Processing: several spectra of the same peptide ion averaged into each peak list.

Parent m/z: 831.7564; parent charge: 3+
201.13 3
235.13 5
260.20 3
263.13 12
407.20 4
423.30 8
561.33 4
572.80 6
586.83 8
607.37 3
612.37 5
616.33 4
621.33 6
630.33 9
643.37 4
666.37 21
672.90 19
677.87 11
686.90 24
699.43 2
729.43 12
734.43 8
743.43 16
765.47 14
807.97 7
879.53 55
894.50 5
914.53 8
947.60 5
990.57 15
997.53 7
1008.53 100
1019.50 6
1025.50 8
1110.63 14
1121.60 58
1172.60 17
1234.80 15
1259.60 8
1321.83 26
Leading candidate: FDYKDKDFLSLIENVNEYIK [99%]
Modifications: none; Molecular formula: C116H173N25O36; Theoretical neutral mass: 2492.2475 Da; Explained intensity: 83%; Bond coverage: 10 of 19; Organism: Rattus norvegicus; Stretches of unproven order: F1-D2, Y3-L9, N16-E17, I19-K20
Peak annotations:
201.13 3 none
235.13 5 a2
260.20 3 y2
263.13 12 b2
407.20 4 none
423.30 8 y3
561.33 4 y9^2
572.80 6 none
586.83 8 b9^2
607.37 3 none
612.37 5 none
616.33 4 none
621.33 6 b10-18^2
630.33 9 b10^2
643.37 4 none
666.37 21 y5
672.90 19 none
677.87 11 b11-18^2
686.90 24 b11^2
699.43 2 none
729.43 12 none
734.43 8 b12-18^2
743.43 16 b12^2
765.47 14 y6
807.97 7 b13^2
879.53 55 y7
894.50 5 b7-18
914.53 8 b15^2
947.60 5 none
990.57 15 y8-18
997.53 7 none
1008.53 100 y8
1019.50 6 none
1025.50 8 y17-18^2
1110.63 14 none
1121.60 58 y9
1172.60 17 b9
1234.80 15 y10
1259.60 8 b10
1321.83 26 y11

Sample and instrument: The sample analysed here came from Rattus norvegicus. Fragmentation: CID. Low-resolution MS/MS; allow 0.5 m/z on fragment masses.